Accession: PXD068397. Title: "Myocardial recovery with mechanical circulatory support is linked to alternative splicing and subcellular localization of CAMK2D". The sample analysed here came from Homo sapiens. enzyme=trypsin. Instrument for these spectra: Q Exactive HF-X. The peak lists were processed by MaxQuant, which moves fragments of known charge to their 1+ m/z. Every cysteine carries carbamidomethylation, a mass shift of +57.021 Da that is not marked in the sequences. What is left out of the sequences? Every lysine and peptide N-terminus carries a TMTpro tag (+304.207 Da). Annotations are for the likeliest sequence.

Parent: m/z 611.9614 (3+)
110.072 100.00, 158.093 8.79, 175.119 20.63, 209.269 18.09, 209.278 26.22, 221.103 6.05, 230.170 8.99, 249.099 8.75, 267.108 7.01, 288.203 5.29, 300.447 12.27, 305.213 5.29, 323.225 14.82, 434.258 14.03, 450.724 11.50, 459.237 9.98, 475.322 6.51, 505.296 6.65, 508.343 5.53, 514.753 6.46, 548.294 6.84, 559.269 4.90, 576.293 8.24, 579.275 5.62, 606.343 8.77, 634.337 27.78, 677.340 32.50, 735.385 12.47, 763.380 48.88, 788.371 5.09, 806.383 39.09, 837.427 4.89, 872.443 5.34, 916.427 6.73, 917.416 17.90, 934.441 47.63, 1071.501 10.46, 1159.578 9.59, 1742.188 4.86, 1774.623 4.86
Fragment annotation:
175.119 y1 +R
288.203 y2 +L
576.293 y4 +QC
677.340 y5 +T
806.383 y6 +E
934.441 y7 +Q
1071.501 y8 +H
434.258 b1 +E
505.296 b2 +A
634.337 b3 +E
763.380 b4 +E
450.724 b5 2+ +H
514.753 b6 2+ +Q
579.275 b7 2+ +E
158.093 y1-NH3
559.269 y4-NH3
788.371 y6-H2O
916.427 y7-H2O
917.416 y7-NH3
606.343 a3
735.385 a4
249.099 internal-EH-H2O
267.108 internal-EH
110.072 imm(H)
305.213 intact tag
Call: EAEEHQETQCLR
Assignment confidence: almost certain, 99%
PTMs: only the fixed ones | Mass error: -1.3 ppm | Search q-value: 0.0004 | Protein's organism: Homo sapiens | Precursor neutral mass: 1832.862 Da | Residues whose order the peaks leave open: Q9-C10